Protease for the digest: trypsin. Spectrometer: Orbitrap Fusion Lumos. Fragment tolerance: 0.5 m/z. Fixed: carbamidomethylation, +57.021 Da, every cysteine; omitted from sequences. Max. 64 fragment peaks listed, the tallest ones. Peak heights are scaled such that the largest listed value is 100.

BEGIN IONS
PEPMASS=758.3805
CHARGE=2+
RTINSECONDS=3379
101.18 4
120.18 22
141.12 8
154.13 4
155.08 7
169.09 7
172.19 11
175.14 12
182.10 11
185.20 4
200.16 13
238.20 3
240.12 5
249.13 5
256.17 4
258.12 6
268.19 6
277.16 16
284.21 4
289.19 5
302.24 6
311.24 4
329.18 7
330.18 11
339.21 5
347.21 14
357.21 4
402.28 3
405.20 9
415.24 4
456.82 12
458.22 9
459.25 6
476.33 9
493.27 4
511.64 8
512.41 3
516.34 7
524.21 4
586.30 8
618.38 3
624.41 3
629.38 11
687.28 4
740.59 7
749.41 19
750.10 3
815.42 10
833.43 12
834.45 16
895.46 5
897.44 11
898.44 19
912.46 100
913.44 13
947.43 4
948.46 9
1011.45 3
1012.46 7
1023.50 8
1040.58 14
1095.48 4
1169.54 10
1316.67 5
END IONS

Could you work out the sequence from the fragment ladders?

The neutral mass calculated from the precursor m/z 758.3805 and charge 2+ is 1514.746 Da.

y ladder (C-terminus first), start = water + proton (19.018):
y1 175.14: +156.12 = R
y2 289.19: +114.05 = N
y3 402.28: +113.09 = L/I
y4 516.34: +114.06 = N
y5 629.38: +113.04 = L/I
y? 815.42: +186.04 = a gap that fits W, or A + D, or E + G, or S + V (order open)
y? 912.46: +97.04 = P
y? 1040.58: +128.12 = K/Q
y? 1169.54: +128.96 = E
y? 1316.67: +147.13 = F
Step from the last y ion to MH+: 199.08 = a gap that fits A + K/Q (order open)

From the N-terminus, the b series, with one proton (1.007) as its origin:
b2 200.16: +199.15 = a gap that fits A + K/Q (order open)
b3 347.21: +147.05 = F
b4 476.33: +129.12 = E

That gives [gap 199.15]FE(K/Q)P[gap 186.04]LNLNR; these steps do not settle the rest. L = Leu or Ile.

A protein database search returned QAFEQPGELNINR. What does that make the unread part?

199.15: QA, 199.096 by calculation
186.04: GE, 186.064 by calculation
Peptide mass: 1514.748 Da (calculated).

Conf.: almost certain
Peak identities: 175.14 -> y1, 289.19 -> y2, 402.28 -> y3, 516.34 -> y4, 629.38 -> y5, 815.42 -> y7, 912.46 -> y8, 456.82 -> y8^2+, 1040.58 -> y9, 1169.54 -> y10, 1316.67 -> y11, 200.16 -> b2, 347.21 -> b3, 476.33 -> b4, 895.46 -> y8-17, 1023.50 -> y9-17, 182.10 -> b2-18, 329.18 -> b3-18, 330.18 -> b3-17, 458.22 -> b4-18, 586.30 -> b5-18, 101.18 -> a1, 172.19 -> a2, 749.41 -> precursor-18^2+, 120.18 -> imm(F), 913.44 -> y8 M+1